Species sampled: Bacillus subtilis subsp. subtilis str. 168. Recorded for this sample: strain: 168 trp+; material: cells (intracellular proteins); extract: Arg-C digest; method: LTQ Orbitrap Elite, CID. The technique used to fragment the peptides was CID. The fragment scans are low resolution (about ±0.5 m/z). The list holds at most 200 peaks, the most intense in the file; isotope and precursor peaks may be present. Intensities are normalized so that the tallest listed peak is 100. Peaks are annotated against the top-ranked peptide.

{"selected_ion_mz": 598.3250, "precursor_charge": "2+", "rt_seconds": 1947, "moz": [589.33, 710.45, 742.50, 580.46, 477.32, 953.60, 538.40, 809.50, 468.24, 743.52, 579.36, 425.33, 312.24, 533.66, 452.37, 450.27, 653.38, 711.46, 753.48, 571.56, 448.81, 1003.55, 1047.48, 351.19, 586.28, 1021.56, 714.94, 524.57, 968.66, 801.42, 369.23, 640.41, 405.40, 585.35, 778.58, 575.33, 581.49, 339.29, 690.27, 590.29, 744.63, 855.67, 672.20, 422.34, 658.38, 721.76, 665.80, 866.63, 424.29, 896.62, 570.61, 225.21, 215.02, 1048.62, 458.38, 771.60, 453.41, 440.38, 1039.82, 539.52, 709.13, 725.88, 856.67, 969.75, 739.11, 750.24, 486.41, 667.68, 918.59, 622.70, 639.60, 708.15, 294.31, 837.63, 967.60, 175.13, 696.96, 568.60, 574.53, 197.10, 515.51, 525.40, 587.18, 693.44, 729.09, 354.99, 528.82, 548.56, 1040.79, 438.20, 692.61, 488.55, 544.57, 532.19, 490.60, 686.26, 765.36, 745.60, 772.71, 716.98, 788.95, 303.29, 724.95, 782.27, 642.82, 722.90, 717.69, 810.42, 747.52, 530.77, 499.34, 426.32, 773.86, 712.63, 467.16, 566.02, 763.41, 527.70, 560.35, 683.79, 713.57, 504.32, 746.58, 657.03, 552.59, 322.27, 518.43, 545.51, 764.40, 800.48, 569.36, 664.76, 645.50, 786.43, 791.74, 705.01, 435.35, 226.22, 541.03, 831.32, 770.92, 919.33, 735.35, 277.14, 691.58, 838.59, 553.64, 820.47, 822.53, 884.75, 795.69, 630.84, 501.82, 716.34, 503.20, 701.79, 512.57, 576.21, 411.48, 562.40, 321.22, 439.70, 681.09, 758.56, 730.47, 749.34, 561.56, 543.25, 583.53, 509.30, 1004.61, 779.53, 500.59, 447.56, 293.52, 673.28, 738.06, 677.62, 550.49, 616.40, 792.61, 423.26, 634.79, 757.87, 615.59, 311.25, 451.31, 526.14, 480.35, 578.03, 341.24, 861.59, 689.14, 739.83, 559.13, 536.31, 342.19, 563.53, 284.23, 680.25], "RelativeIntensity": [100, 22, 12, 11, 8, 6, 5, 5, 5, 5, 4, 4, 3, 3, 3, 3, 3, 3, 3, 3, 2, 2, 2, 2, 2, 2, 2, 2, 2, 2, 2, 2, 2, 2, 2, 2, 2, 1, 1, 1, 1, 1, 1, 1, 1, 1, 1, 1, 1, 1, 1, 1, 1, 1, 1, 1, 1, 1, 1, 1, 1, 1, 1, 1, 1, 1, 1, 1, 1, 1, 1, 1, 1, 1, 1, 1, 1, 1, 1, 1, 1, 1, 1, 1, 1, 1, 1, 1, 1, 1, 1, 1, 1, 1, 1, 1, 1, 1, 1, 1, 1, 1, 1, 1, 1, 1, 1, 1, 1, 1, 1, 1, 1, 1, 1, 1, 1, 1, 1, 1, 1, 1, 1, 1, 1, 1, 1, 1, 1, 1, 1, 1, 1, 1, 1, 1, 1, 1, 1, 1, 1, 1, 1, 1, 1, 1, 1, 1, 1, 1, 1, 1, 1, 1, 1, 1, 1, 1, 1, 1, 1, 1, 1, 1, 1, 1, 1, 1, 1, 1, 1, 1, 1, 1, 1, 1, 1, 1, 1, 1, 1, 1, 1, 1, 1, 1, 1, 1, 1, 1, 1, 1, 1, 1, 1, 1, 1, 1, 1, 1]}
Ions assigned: y2+ (312.24); y3+ (425.33); y4+ (538.40); y5+ (653.38); y6+ (710.45); y7+ (809.50); y8++ (448.81); y9+ (953.60); y9++ (477.32); b5-H2O+ (468.24); b8-H2O+ (753.48); b10-H2O+ (1003.55); prec-H2O++ (589.33); y3+ iso1 (426.32); y4+ iso1 (539.52); y6+ iso1 (711.46); y7+ iso1 (810.42); b10-H2O+ iso1 (1004.61)
Sequences that fit:
1) ELGSVGDIIHR	high, 99%
Modified residues: none
Calculated mass: 1194.6357 Da
Precursor mass error: -0.2 ppm
Bond coverage: 8 of 10
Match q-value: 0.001
Source protein: ATP-dependent 6-phosphofructokinase (pfkA, O34529)
Protein positions: 53-63
Organism: Bacillus subtilis
Precursor neutral mass: 1194.635 Da
Cleavage: one end was not made by the enzyme